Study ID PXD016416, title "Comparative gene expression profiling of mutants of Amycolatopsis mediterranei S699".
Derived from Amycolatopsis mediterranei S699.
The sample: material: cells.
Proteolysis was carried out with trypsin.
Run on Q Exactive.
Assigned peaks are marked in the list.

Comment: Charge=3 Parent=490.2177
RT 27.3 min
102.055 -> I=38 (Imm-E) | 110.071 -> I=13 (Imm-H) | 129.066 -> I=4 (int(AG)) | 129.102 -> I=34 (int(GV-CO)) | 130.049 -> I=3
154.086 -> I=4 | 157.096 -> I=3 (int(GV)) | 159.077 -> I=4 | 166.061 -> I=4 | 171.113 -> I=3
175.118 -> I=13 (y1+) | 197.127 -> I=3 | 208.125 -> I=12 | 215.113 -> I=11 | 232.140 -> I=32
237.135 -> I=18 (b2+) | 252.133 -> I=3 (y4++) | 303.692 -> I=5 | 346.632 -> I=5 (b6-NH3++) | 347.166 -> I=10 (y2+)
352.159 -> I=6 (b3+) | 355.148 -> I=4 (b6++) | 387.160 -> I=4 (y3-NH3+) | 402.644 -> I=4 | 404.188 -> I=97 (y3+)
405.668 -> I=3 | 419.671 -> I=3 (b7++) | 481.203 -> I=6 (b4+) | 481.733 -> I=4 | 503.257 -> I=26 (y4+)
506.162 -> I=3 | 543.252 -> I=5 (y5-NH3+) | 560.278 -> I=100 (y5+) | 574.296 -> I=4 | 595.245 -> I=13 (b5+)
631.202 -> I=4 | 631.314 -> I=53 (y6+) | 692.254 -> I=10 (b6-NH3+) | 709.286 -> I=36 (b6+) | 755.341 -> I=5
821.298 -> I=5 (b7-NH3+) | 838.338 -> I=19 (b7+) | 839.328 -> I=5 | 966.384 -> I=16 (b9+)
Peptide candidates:
- VHDENNEAGVGD(cam)R - 0.60